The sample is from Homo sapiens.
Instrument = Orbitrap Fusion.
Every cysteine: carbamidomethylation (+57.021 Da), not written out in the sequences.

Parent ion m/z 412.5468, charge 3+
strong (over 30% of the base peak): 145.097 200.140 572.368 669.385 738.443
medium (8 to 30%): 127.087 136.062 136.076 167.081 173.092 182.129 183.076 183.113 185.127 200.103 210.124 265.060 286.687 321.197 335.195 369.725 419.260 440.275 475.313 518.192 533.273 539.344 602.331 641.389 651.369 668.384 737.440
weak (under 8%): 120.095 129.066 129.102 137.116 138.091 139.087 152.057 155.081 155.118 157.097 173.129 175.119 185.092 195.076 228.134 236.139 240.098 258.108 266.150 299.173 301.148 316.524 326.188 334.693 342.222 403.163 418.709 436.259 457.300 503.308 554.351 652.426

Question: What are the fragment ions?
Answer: y1-H2O = 137.116, a2 = 145.097, b2-H2O = 155.081, b2 = 173.092, y5 2+ = 286.687, int(AQV) = 299.173, b3 = 301.148, y6-H3PO4 2+ = 321.197, y7-H3PO4 2+ = 369.725, y7 2+ = 418.709, y8-H3PO4 2+ = 419.260, y4-H2O = 457.300, y4 = 475.313, y5 = 572.368, y6-H3PO4 = 641.389, y7-H3PO4 = 738.443

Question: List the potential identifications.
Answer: TAQVPS(ph)PPR(+10)GK(+8) [secure, 99%]

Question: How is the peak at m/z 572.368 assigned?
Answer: The m/z 572.368 peak is y5, meaning the last 5 residues (PPRGK), charge 1+.